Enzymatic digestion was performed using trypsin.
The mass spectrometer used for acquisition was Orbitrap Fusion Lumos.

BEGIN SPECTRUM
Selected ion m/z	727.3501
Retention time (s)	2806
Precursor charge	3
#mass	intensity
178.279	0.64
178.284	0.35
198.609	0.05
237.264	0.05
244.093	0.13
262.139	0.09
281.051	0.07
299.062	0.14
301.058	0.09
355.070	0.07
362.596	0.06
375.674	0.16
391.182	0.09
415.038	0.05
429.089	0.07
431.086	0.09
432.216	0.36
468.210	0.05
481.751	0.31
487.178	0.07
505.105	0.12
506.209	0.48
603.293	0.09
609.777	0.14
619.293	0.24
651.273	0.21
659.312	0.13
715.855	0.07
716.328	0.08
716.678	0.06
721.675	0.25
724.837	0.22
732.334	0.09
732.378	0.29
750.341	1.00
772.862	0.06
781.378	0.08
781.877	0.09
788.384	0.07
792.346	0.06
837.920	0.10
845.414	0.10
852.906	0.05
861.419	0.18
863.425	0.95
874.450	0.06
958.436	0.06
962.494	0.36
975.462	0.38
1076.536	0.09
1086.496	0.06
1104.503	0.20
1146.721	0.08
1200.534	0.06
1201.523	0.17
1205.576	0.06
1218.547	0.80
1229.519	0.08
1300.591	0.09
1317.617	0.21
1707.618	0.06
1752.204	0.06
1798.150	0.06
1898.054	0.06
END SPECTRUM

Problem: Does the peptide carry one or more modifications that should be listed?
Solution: Nope.

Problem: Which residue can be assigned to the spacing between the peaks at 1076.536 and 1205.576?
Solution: The gap amounts to 129.040; the matching residue is glutamate (E) at residue mass 129.043.

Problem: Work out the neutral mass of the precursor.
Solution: It is 2179.028 Da, since (m/z − 1.00728) × 3 gives that value.

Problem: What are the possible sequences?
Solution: HPETGEVLVNENELIDEDK - firm

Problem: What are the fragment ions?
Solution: 244.093 internal NE, 262.139 y(2), 375.674 b(7)^2+, 391.182 y(3), 432.216 b(8)^2+, 481.751 b(9)^2+, 487.178 internal NENE, 506.209 y(4), 603.293 b(11)^2+, 609.777 y(10)^2+, 619.293 y(5), 651.273 b(6), 659.312 y(11)^2+, 715.855 y(12)^2+, 716.328 b(13)-NH3^2+, 721.675 precursor-NH3^3+, 724.837 b(13)^2+, 732.334 b(7)-H2O, 732.378 y(6), 750.341 b(7), 772.862 b(14)-NH3^2+, 781.378 b(14)^2+, 781.877 b(14)^2+ M+1, 837.920 b(15)^2+, 845.414 b(8)-H2O, 861.419 y(7), 863.425 b(8), 958.436 y(8)-NH3, 962.494 b(9), 975.462 y(8), 1076.536 b(10), 1086.496 y(9)-H2O, 1104.503 y(9), 1200.534 y(10)-H2O, 1201.523 y(10)-NH3, 1205.576 b(11), 1218.547 y(10), 1300.591 y(11)-NH3, 1317.617 y(11)

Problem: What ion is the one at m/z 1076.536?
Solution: What appears at m/z 1076.536 is b(10), namely the first 10 residues (HPETGEVLVN), charge 1+.

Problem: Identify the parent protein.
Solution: DNA-directed RNA polymerase subunit beta' (rpoC, P37871), residues 854 to 872.